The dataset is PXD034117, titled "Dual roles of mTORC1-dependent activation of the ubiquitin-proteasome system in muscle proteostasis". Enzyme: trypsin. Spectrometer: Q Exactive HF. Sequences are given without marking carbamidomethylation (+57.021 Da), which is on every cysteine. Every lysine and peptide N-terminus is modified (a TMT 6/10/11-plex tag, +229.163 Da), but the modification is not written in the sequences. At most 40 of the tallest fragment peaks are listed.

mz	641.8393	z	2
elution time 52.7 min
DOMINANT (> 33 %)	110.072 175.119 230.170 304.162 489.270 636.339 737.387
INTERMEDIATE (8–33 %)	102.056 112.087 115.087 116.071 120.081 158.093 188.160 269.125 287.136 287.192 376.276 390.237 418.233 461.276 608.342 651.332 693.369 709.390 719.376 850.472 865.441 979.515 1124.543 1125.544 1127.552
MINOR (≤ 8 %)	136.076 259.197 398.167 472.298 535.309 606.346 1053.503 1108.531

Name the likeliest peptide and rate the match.
GMAFTLEER - 99%

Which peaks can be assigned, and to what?
- y1, 175.119
- y2, 304.162
- y7, 865.441
- b1, 287.192
- b2, 418.233
- b3, 489.270
- b4, 636.339
- b5, 737.387
- b6, 850.472
- b7, 979.515
- y1-NH3, 158.093
- y2-NH3, 287.136
- b5-H2O, 719.376
- a1, 259.197
- a2, 390.237
- a3, 461.276
- a4, 608.342
- a5, 709.390
- immonium E, 102.056
- immonium R-NH3, 112.087
- immonium F, 120.081
- cleaved tag, 230.170

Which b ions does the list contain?
b1, b2, b3, b4, b5, b6 and b7.

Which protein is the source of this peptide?
NADP-dependent malic enzyme, mitochondrial (Me3, Q8BMF3), residues 62 to 70.